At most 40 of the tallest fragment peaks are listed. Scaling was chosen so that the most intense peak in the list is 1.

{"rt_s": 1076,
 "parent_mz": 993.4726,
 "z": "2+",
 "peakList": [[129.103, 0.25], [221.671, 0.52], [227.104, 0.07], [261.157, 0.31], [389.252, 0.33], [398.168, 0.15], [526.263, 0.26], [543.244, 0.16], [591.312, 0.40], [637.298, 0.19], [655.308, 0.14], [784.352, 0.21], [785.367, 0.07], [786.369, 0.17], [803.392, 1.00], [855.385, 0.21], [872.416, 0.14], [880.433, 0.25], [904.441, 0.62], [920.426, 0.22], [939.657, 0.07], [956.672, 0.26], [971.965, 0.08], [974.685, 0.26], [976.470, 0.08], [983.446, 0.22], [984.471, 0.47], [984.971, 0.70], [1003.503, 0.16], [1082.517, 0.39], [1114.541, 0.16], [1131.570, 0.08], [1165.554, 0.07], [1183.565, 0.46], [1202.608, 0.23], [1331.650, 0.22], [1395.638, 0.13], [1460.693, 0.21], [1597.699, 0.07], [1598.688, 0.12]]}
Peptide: PEGNKEEAQVTPDSDKNK
Posterior probability: 0.99
Elemental formula: C81H132N24O34 | Theoretical neutral mass: 1984.9338 Da | Precursor mass error: -1.6 ppm | Bonds covered: 13 of 17 | Protein match: Filamin-B (FLNB, O75369) | Protein positions: 296-313 | Order not shown by the fragments: P1-E2, G3-N4, P12-D13, S14-D15
Peaks accounted for:
- y1-H2O, 129.103
- b2, 227.104
- y2, 261.157
- y3, 389.252
- b4, 398.168
- b5, 526.263
- int(PDSDK), 543.244
- y5, 591.312
- b6-H2O, 637.298
- b6, 655.308
- b7, 784.352
- y7-NH3, 786.369
- y7, 803.392
- b8, 855.385
- y16++, 880.433
- y8, 904.441
- b17++, 920.426
- b9, 983.446
- precursor-H2O++, 984.471
- precursor-NH3++, 984.971
- y9, 1003.503
- b10, 1082.517
- y10-NH3, 1114.541
- y10, 1131.570
- b11-H2O, 1165.554
- b11, 1183.565
- y11, 1202.608
- y12, 1331.650
- b13, 1395.638
- y13, 1460.693
- b15, 1597.699

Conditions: Species sampled: Homo sapiens. Precursor fragmentation: HCD.